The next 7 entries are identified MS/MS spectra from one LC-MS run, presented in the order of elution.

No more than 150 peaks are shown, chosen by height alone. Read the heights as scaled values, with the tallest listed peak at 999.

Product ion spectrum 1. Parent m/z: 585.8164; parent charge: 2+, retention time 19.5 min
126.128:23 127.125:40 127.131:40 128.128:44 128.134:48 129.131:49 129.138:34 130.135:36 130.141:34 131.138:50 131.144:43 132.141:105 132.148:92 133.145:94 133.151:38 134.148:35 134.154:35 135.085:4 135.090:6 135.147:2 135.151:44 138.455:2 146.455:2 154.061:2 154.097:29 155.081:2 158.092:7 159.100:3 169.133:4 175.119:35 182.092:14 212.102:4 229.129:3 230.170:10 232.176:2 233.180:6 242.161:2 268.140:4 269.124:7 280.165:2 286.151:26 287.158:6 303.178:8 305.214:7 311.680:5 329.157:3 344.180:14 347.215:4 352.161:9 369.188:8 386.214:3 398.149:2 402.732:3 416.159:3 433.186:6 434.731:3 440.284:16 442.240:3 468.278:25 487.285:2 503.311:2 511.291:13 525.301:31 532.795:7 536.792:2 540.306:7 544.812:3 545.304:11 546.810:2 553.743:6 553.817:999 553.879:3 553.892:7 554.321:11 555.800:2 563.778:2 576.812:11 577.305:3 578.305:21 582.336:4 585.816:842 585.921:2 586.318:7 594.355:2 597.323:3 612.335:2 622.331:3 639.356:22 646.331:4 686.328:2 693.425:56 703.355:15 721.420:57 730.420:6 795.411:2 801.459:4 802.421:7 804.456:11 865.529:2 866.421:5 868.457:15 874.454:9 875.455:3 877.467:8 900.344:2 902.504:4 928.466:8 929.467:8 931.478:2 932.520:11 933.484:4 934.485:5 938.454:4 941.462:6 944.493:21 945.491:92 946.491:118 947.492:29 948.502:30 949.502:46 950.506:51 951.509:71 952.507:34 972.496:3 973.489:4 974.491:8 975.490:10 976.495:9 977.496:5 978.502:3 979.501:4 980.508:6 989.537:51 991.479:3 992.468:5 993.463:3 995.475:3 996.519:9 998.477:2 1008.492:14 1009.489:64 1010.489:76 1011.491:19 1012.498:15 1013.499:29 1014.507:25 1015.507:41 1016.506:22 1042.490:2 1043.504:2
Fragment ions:
tag reporter 126.128
tag reporter 127.125
tag reporter 127.131
tag reporter 128.128
tag reporter 128.134
tag reporter 129.131
tag reporter 129.138
tag reporter 130.135
tag reporter 130.141
tag reporter 131.138
tag reporter 131.144
tag reporter 132.141
tag reporter 132.148
tag reporter 133.145
tag reporter 133.151
tag reporter 134.148
tag reporter 134.154
tag reporter 135.147
tag reporter 135.151
y(1)-NH3 158.092
y(1) 175.119
y(2)-NH3 286.151
y(2) 303.178
cleaved tag 305.214
y(3)-CH4SO 386.214
y(3)-NH3 433.186
a(1) 440.284
b(1) 468.278
b(2) 525.301
parent-CH4SO 2+ 553.817
parent-CH4SO 2+ 13C 554.321
parent-H2O 2+ 576.812
parent-NH3 2+ 577.305
y(5)-CH4SO 582.336
parent 2+ 585.816
parent 2+ 13C 586.318
a(3) 594.355
y(6)-CH4SO 639.356
y(5) 646.331
y(6)-NH3 686.328
a(4) 693.425
y(6) 703.355
b(4) 721.420
b(5)-CH4SO 804.456
b(5) 868.457
b(6)-CH4SO 932.520
b(6) 996.519
Hits:
* (tmtpro)-YGPVM(ox)QR: 90%
Explained intensity: 71%
Bond coverage: 5 of 6
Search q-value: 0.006

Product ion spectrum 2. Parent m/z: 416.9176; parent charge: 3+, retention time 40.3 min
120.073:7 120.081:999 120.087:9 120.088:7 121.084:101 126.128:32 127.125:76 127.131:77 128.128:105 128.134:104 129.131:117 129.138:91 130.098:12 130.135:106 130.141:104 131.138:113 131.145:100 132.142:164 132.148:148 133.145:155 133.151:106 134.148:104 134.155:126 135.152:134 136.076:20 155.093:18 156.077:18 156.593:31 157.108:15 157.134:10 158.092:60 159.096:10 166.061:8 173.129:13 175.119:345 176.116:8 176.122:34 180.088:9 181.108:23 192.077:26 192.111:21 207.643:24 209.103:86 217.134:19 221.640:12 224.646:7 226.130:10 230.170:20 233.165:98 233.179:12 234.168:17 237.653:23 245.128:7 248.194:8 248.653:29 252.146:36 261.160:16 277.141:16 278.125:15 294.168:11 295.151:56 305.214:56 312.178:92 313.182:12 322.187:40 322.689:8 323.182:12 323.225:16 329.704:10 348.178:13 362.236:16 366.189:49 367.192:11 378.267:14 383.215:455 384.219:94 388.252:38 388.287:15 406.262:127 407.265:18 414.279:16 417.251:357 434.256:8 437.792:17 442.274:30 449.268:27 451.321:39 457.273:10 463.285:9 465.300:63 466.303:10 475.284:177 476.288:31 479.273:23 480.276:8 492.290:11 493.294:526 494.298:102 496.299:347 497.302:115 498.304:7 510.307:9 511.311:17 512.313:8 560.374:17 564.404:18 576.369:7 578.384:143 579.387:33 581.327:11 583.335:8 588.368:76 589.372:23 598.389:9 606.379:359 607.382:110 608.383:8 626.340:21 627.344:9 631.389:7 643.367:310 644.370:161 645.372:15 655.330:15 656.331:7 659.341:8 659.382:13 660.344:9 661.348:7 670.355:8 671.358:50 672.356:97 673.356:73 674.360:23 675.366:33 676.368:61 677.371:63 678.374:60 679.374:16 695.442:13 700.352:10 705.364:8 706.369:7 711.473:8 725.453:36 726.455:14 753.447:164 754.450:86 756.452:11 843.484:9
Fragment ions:
immonium F 120.081
immonium F 13C 121.084
tag reporter 126.128
tag reporter 127.125
tag reporter 127.131
tag reporter 128.128
tag reporter 128.134
tag reporter 129.131
tag reporter 129.138
tag reporter 130.135
tag reporter 130.141
tag reporter 131.138
tag reporter 131.145
tag reporter 132.142
tag reporter 132.148
tag reporter 133.145
tag reporter 133.151
tag reporter 134.148
tag reporter 134.155
tag reporter 135.152
y(2) 2+ 156.593
y(1)-H2O 157.108
y(1)-NH3 158.092
y(1)-NH3 13C 159.096
y(1) 175.119
y(1) 13C 176.122
int(AH-CO) 181.108
y(3) 2+ 192.111
int(AH) 209.103
int(IF-CO) 233.165
int(IF-CO) 13C 234.168
y(4) 2+ 248.653
int(IF) 261.160
y(2)-H2O 294.168
y(2)-NH3 295.151
cleaved tag 305.214
y(2) 312.178
y(2) 13C 313.182
y(5) 2+ 322.187
y(5) 2+ 13C 322.689
y(3)-NH3 366.189
y(3)-NH3 13C 367.192
a(1) 378.267
y(3) 383.215
y(3) 13C 384.219
b(1) 406.262
b(1) 13C 407.265
a(2) 465.300
a(2) 13C 466.303
b(2)-H2O 475.284
b(2)-H2O 13C 476.288
y(4)-NH3 479.273
y(4)-NH3 13C 480.276
b(2) 493.294
b(2) 13C 494.298
y(4) 496.299
y(4) 13C 497.302
y(4) 13C2 498.304
a(3) 578.384
a(3) 13C 579.387
b(3)-H2O 588.368
b(3)-H2O 13C 589.372
b(3) 606.379
b(3) 13C 607.382
b(3) 13C2 608.383
y(5)-NH3 626.340
y(5)-NH3 13C 627.344
y(5) 643.367
y(5) 13C 644.370
y(5) 13C2 645.372
a(4) 725.453
a(4) 13C 726.455
b(4) 753.447
b(4) 13C 754.450
y(6) 756.452
y(7) 843.484
Hits:
* (tmtpro)-TSIFIAHR: 99%
Explained intensity: 82%
Bond coverage: 7 of 7
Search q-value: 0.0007

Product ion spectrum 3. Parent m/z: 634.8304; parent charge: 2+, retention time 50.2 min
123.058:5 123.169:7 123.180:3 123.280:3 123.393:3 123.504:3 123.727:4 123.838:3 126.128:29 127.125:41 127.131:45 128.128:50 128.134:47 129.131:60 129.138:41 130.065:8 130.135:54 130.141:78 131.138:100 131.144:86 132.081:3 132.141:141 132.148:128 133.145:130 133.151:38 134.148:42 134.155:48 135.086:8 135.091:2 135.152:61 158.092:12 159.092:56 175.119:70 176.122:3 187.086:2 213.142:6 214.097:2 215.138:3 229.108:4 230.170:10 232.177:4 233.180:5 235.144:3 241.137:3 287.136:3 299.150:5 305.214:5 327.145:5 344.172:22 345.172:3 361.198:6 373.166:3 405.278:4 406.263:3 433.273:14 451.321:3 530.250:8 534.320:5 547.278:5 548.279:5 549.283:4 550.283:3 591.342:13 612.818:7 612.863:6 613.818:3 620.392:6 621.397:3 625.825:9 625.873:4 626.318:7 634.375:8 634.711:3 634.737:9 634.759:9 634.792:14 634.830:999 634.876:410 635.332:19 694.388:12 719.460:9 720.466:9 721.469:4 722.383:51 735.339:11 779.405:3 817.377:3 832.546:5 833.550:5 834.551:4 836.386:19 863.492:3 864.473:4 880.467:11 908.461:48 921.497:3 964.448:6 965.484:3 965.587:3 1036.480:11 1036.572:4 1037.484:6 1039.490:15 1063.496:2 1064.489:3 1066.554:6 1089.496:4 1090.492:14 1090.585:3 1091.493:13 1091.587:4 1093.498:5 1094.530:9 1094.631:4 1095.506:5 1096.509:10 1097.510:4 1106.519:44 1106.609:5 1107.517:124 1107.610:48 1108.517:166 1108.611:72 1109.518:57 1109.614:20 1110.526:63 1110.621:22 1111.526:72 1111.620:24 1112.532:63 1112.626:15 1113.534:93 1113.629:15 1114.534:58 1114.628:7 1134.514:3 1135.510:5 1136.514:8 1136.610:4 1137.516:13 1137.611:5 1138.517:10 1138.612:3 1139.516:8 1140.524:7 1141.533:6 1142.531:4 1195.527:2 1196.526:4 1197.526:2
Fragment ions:
tag reporter 126.128
tag reporter 127.125
tag reporter 127.131
tag reporter 128.128
tag reporter 128.134
tag reporter 129.131
tag reporter 129.138
tag reporter 130.135
tag reporter 130.141
tag reporter 131.138
tag reporter 131.144
tag reporter 132.141
tag reporter 132.148
tag reporter 133.145
tag reporter 133.151
tag reporter 134.148
tag reporter 134.155
tag reporter 135.152
y(1)-NH3 158.092
immonium W 159.092
y(1) 175.119
y(1) 13C 176.122
cleaved tag 305.214
y(2)-NH3 344.172
y(2)-NH3 13C 345.172
y(2) 361.198
a(1) 405.278
b(1) 433.273
y(3)-NH3 530.250
b(2) 534.320
y(3) 547.278
b(3) 591.342
parent-H2O 2+ 625.825
parent-NH3 2+ 626.318
parent 2+ 634.830
parent 2+ 13C 635.332
a(4) 694.388
b(4) 722.383
y(5) 735.339
y(6) 836.386
a(5) 880.467
b(5) 908.461
Hits:
* (tmtpro)-QTGMWWR: 98%
Explained intensity: 59%
Bond coverage: 6 of 6
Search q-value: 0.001

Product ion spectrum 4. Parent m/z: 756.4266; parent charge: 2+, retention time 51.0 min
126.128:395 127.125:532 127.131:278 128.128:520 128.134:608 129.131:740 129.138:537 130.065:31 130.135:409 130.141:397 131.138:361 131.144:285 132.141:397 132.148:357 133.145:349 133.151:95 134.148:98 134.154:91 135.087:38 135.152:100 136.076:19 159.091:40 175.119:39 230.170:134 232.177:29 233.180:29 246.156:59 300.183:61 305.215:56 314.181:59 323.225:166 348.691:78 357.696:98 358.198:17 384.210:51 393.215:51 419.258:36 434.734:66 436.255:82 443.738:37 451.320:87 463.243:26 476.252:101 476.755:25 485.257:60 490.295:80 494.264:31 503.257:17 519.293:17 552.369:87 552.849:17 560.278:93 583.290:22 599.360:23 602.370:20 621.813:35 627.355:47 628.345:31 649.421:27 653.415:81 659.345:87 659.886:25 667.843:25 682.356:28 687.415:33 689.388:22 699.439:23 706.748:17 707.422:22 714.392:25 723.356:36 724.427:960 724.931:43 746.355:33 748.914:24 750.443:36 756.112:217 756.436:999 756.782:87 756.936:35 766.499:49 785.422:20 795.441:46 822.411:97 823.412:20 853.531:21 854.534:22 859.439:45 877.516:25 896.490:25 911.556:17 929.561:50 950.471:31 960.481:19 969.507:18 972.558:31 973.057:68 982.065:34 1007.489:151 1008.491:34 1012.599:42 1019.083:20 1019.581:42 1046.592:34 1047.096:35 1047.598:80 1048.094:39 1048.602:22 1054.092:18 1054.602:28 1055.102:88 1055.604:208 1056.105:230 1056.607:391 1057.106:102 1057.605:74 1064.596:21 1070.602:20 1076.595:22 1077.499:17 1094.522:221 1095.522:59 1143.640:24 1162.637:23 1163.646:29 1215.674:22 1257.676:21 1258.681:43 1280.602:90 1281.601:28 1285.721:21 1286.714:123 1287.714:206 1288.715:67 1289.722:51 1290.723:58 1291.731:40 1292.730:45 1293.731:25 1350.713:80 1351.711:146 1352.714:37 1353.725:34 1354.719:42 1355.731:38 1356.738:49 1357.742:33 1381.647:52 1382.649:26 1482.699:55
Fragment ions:
tag reporter 126.128
tag reporter 127.125
tag reporter 127.131
tag reporter 128.128
tag reporter 128.134
tag reporter 129.131
tag reporter 129.138
tag reporter 130.135
tag reporter 130.141
tag reporter 131.138
tag reporter 131.144
tag reporter 132.141
tag reporter 132.148
tag reporter 133.145
tag reporter 133.151
tag reporter 134.148
tag reporter 134.154
tag reporter 135.152
immonium Y 136.076
cleaved tag 305.215
b(1) 436.255
y(1) 451.320
b(2)-CH4SO 519.293
y(2) 552.369
b(2) 583.290
y(3) 653.415
b(3)-CH4SO 682.356
parent-CH4SO 2+ 724.427
parent-CH4SO 2+ 13C 724.931
b(3) 746.355
y(4) 766.499
b(4)-CH4SO 795.441
b(4) 859.439
b(5)-CH4SO 896.490
y(5)-H2O 911.556
y(5) 929.561
b(5) 960.481
y(6)-CH4SO 1012.599
y(6) 1076.595
Hits:
* (tmtpro)-MM(ox)YLTTK(tmtpro): 90%
Explained intensity: 53%
Bond coverage: 6 of 6
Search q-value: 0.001

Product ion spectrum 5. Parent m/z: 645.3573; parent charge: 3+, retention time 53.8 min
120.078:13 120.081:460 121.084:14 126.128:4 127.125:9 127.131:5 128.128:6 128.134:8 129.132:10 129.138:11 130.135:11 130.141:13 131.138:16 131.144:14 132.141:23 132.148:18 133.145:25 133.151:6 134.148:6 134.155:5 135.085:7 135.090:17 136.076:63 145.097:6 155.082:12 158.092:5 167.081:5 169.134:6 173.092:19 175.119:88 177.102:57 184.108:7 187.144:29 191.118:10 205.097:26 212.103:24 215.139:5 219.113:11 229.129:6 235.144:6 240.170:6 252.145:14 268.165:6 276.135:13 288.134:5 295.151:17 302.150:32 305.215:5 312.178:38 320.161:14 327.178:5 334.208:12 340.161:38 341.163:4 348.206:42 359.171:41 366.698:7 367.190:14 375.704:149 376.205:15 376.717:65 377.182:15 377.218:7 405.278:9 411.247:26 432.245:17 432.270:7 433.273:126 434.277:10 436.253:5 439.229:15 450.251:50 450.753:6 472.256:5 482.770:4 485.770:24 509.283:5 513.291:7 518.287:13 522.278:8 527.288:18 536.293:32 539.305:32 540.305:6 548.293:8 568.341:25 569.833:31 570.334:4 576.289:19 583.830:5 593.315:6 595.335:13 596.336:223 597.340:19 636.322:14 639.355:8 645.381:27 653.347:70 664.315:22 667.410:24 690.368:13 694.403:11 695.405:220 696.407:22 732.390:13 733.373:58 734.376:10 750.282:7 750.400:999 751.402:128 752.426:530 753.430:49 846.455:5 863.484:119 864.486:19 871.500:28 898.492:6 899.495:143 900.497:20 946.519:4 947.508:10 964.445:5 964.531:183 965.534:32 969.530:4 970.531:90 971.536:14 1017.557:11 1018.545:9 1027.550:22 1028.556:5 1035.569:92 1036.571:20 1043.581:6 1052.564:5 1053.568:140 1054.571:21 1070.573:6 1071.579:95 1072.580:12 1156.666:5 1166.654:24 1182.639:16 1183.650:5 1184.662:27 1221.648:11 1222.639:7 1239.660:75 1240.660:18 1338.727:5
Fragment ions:
immonium F 120.081
immonium F 13C 121.084
tag reporter 126.128
tag reporter 127.125
tag reporter 127.131
tag reporter 128.128
tag reporter 128.134
tag reporter 129.132
tag reporter 129.138
tag reporter 130.135
tag reporter 130.141
tag reporter 131.138
tag reporter 131.144
tag reporter 132.141
tag reporter 132.148
tag reporter 133.145
tag reporter 133.151
tag reporter 134.148
tag reporter 134.155
immonium Y 136.076
int(AT-CO) 145.097
int(AT-H2O) 155.082
y(1)-NH3 158.092
int(AT) 173.092
y(1) 175.119
int(GF-CO) 177.102
int(PN-CO) 184.108
int(TL-CO) 187.144
int(FA-CO) 191.118
int(GF) 205.097
int(PN) 212.103
int(TL) 215.139
int(FA) 219.113
int(GFA) 276.135
y(2)-NH3 295.151
cleaved tag 305.215
y(2) 312.178
int(YVG) 320.161
y(5) 2+ 327.178
int(PNQ) 340.161
int(PNQ) 13C 341.163
y(6)-NH3 2+ 367.190
y(6) 2+ 375.704
y(6) 2+ 13C 376.205
int(GFAT) 377.182
a(1) 405.278
y(3) 411.247
y(7) 2+ 432.245
b(1) 433.273
b(1) 13C 434.277
int(PNQV) 439.229
y(8) 2+ 482.770
y(9)-H2O 2+ 509.283
y(9) 2+ 518.287
y(4)-NH3 522.278
y(4) 539.305
y(4) 13C 540.305
a(2) 568.341
int(PNQVH) 576.289
b(2) 596.336
b(2) 13C 597.340
y(5)-NH3 636.322
parent-H2O 3+ 639.355
y(5) 653.347
a(3) 667.410
b(3) 695.405
b(3) 13C 696.407
y(6)-NH3 733.373
y(6)-NH3 13C 734.376
y(6) 750.400
y(6) 13C 751.402
b(4) 752.426
b(4) 13C 753.430
y(7)-NH3 846.455
y(7) 863.484
y(7) 13C 864.486
a(5) 871.500
b(5) 899.495
b(5) 13C 900.497
y(8)-H2O 946.519
y(8)-NH3 947.508
y(8) 964.531
y(8) 13C 965.534
b(6) 970.531
b(6) 13C 971.536
y(9)-H2O 1017.557
y(9)-NH3 1018.545
y(9) 1035.569
y(9) 13C 1036.571
a(7) 1043.581
b(7)-H2O 1053.568
b(7)-H2O 13C 1054.571
b(7) 1071.579
b(7) 13C 1072.580
a(8) 1156.666
b(8)-H2O 1166.654
y(10) 1182.639
y(10) 13C 1183.650
b(8) 1184.662
y(11)-H2O 1221.648
y(11) 1239.660
y(11) 13C 1240.660
y(12) 1338.727
Hits:
* (tmtpro)-QYVGFATLPNQVHR: 99%
Explained intensity: 89%
Bond coverage: 13 of 13
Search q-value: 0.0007

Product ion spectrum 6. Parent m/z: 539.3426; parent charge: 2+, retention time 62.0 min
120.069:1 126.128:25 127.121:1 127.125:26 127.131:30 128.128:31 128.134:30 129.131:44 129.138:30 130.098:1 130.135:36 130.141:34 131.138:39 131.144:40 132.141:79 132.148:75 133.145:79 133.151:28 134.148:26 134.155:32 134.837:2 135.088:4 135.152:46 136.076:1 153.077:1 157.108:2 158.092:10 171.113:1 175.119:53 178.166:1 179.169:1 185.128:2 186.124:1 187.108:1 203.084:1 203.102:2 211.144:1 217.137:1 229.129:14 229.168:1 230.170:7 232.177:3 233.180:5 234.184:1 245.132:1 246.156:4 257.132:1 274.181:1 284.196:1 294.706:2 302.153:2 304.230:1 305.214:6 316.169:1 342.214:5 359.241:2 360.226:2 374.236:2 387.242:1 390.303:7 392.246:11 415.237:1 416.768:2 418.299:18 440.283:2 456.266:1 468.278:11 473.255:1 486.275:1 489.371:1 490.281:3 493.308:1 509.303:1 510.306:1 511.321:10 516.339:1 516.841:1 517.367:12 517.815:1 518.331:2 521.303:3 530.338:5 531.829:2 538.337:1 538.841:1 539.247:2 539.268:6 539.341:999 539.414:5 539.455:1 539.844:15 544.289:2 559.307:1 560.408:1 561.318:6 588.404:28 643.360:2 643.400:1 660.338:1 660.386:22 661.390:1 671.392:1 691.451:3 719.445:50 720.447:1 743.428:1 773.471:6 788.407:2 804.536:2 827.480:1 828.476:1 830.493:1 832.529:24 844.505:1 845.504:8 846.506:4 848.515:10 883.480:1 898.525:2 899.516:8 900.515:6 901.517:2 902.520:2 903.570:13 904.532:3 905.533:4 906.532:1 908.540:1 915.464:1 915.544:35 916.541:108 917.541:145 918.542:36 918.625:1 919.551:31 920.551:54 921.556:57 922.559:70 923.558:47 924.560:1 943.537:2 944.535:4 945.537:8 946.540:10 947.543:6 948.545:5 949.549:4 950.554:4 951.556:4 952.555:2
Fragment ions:
tag reporter 126.128
tag reporter 127.121
tag reporter 127.125
tag reporter 127.131
tag reporter 128.128
tag reporter 128.134
tag reporter 129.131
tag reporter 129.138
tag reporter 130.135
tag reporter 130.141
tag reporter 131.138
tag reporter 131.144
tag reporter 132.141
tag reporter 132.148
tag reporter 133.145
tag reporter 133.151
tag reporter 134.148
tag reporter 134.155
tag reporter 135.152
y(1)-H2O 157.108
y(1)-NH3 158.092
y(1) 175.119
y(2)-NH3 229.129
y(2) 246.156
int(VAM) 302.153
cleaved tag 305.214
int(AMI) 316.169
y(3)-NH3 342.214
y(3) 359.241
a(1) 390.303
int(VAMI) 415.237
b(1) 418.299
y(4)-NH3 473.255
a(2) 489.371
y(4) 490.281
b(2) 517.367
parent-H2O 2+ 530.338
parent 2+ 539.341
parent 2+ 13C 539.844
y(5)-NH3 544.289
a(3) 560.408
y(5) 561.318
b(3) 588.404
y(6)-NH3 643.360
y(6) 660.386
y(6) 13C 661.390
a(4) 691.451
b(4) 719.445
b(4) 13C 720.447
a(5) 804.536
b(5) 832.529
b(6) 903.570
Hits:
* (tmtpro)-IVAMIAR: 99%
Explained intensity: 71%
Bond coverage: 6 of 6
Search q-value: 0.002

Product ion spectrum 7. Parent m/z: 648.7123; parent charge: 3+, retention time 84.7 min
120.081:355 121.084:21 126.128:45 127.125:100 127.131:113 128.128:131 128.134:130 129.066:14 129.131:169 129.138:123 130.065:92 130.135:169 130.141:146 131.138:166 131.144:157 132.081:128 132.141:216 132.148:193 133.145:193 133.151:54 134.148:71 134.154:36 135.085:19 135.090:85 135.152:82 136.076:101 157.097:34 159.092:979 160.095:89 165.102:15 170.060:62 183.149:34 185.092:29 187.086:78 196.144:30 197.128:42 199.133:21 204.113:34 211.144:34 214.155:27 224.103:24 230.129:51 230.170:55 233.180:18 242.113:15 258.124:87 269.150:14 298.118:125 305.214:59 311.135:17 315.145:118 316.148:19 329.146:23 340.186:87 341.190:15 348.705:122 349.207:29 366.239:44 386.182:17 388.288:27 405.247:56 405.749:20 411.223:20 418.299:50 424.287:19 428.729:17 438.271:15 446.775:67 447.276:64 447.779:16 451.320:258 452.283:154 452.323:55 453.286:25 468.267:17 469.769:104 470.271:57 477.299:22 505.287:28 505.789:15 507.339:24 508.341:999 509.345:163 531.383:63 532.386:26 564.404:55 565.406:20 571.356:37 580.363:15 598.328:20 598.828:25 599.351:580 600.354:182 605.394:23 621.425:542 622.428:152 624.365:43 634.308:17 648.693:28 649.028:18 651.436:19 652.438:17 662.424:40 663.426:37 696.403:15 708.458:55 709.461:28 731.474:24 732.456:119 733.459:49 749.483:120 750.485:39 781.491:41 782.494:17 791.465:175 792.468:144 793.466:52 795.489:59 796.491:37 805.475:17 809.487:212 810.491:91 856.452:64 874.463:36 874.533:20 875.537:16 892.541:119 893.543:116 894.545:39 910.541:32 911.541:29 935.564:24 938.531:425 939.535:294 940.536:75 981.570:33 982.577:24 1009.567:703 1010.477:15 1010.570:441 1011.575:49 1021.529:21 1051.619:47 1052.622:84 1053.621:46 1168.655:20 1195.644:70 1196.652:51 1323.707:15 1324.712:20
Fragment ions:
immonium F 120.081
immonium F 13C 121.084
tag reporter 126.128
tag reporter 127.125
tag reporter 127.131
tag reporter 128.128
tag reporter 128.134
tag reporter 129.131
tag reporter 129.138
tag reporter 130.135
tag reporter 130.141
tag reporter 131.138
tag reporter 131.144
tag reporter 132.141
tag reporter 132.148
tag reporter 133.145
tag reporter 133.151
tag reporter 134.148
tag reporter 134.154
tag reporter 135.152
immonium W 159.092
immonium W 13C 160.095
int(PL-CO) 183.149
int(PL) 211.144
int(AW-CO) 230.129
int(AW) 258.124
cleaved tag 305.214
int(WQ) 315.145
int(WQ) 13C 316.148
int(PLE) 340.186
int(PLE) 13C 341.190
int(AWQ) 386.182
int(PLEA) 411.223
a(1) 424.287
y(1) 451.320
b(1) 452.283
y(1) 13C 452.323
b(1) 13C 453.286
y(2) 508.341
y(2) 13C 509.345
a(2) 571.356
b(2) 599.351
b(2) 13C 600.354
y(3) 621.425
y(3) 13C 622.428
b(3) 696.403
y(4)-H2O 731.474
y(4)-NH3 732.456
y(4)-NH3 13C 733.459
y(4) 749.483
y(4) 13C 750.485
a(4) 781.491
a(4) 13C 782.494
b(4) 809.487
b(4) 13C 810.491
a(5) 910.541
a(5) 13C 911.541
y(5) 935.564
b(5) 938.531
b(5) 13C 939.535
b(5) 13C2 940.536
a(6) 981.570
a(6) 13C 982.577
b(6) 1009.567
b(6) 13C 1010.570
b(6) 13C2 1011.575
b(7) 1195.644
b(7) 13C 1196.652
b(8) 1323.707
b(8) 13C 1324.712
Hits:
* (tmtpro)-FFPLEAWQIGK(tmtpro): 99%
Explained intensity: 75%
Bond coverage: 10 of 10
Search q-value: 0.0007

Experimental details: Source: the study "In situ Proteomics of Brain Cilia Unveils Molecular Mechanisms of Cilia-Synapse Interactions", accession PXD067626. Origin (species): Mus musculus. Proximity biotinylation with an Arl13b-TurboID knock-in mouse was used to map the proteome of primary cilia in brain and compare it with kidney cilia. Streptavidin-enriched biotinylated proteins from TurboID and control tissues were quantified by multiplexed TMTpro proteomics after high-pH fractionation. Experimental condition: extract: streptavidin-enriched biotinylated proteins; fraction: fraction 11. The proteins underwent trypsin digestion. Frag. method: HCD.